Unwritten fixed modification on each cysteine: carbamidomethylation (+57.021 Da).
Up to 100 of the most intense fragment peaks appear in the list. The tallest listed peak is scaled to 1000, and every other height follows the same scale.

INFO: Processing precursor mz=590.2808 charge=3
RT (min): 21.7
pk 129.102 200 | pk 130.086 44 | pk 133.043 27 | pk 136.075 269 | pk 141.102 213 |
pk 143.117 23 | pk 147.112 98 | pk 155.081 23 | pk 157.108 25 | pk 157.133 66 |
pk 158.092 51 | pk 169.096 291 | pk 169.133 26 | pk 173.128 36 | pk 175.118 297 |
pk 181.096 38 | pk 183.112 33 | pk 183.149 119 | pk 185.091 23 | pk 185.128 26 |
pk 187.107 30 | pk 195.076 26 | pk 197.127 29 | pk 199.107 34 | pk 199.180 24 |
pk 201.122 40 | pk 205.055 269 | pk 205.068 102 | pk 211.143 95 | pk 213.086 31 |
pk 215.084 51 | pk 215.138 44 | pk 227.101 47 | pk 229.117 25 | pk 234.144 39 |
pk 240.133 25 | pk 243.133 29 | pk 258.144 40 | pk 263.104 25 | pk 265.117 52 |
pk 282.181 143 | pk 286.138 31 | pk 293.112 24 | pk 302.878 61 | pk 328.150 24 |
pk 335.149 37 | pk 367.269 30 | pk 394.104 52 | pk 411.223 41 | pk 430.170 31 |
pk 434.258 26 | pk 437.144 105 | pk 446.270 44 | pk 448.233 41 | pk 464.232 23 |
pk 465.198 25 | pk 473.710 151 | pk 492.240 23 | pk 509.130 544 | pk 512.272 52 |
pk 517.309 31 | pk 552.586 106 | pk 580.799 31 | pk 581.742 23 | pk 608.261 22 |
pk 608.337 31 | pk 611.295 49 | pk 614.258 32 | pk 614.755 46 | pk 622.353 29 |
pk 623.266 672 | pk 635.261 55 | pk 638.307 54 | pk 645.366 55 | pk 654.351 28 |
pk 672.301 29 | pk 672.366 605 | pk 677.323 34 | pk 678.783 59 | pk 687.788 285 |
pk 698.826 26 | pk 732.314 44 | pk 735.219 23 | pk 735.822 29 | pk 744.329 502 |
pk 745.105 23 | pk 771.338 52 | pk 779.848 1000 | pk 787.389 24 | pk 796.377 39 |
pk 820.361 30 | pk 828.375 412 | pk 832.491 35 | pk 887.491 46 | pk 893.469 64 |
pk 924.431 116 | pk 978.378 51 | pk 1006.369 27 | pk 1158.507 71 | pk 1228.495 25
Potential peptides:
1. LPAIEPSDQGQYLCR + a sodium ion in place of a proton (+21.982 Da) (site open): 90%
Taxon: Mus musculus; Observed mass: 1767.821 Da
Marked peaks: 133.04 C(cam) immonium; 136.08 Y immonium; 141.10 PA-CO internal; 157.11 y1-H2O; 157.13 AI-CO internal; 158.09 y1-NH3; 169.10 PA internal; 175.12 y1; 183.15 a2; 185.09 PS internal; 185.13 AI internal; 199.11 EP-CO internal; 211.14 b2; 215.14 IE-CO internal; 227.10 EP internal; 243.13 IE internal; 282.18 b3; 335.15 y2; 411.22 PAIE internal; 448.23 y3; 552.59 y14³⁺; 611.30 y4; 614.26 y10-H2O²⁺; 614.76 y10-NH3²⁺; 623.27 y10²⁺; 678.78 y11-H2O²⁺; 687.79 y11²⁺; 735.82 y12-NH3²⁺; 744.33 y12²⁺; 771.34 y13-NH3²⁺; 779.85 y13²⁺; 796.38 y6; 828.38 y14²⁺; 924.43 y7; 1228.50 y10-NH3

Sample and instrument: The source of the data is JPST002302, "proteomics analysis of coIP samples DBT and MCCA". Organism of origin: Mus musculus. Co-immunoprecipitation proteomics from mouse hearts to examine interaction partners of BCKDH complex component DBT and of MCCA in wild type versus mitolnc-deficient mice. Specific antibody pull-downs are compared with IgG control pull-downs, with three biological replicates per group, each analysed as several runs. Recorded for this sample: genotype: wild type; treatment: anti-MCCA antibody pull-down. Peptides were generated by digestion with trypsin. Instrument used: Q Exactive. Fragmentation used: HCD.